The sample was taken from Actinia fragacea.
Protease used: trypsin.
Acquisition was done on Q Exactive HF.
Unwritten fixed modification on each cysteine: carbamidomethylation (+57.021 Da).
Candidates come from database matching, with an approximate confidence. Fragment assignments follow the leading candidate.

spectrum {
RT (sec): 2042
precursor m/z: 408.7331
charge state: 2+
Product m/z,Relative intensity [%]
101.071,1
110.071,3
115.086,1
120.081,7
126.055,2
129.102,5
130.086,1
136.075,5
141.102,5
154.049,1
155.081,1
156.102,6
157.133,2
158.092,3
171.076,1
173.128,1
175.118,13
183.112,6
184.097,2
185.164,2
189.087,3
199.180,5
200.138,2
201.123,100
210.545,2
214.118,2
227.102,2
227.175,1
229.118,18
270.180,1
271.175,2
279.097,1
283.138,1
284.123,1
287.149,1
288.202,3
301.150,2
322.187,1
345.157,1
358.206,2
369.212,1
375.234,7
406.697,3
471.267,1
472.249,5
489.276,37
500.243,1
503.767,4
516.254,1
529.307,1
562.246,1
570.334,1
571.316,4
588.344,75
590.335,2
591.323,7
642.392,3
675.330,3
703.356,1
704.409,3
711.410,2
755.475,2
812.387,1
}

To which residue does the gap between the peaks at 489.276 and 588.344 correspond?
For a gap of 99.068, the match is valine (V), with residue mass 99.068.

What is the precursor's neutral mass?
Take the m/z, subtract 1.00728, multiply what remains by 2, and you get 815.452 Da.

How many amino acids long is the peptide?
7 residues in total.

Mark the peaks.
  158.092 y1-NH3
  175.118 y1
  201.123 a2
  214.118 internal-VN
  229.118 b2
  271.175 y2-NH3
  283.138 internal-VNS-H2O
  288.202 y2
  301.150 internal-VNS
  358.206 y3-NH3
  375.234 y3
  471.267 y4-H2O
  472.249 y4-NH3
  489.276 y4
  570.334 y5-H2O
  571.316 y5-NH3
  588.344 y5

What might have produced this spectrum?
1) DIVNSLR (confidence 99%)

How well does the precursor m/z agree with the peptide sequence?
Using the theoretical m/z of 408.7323, one obtains an error of +1.9 ppm.

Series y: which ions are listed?
y1, y2, y3, y4 and y5.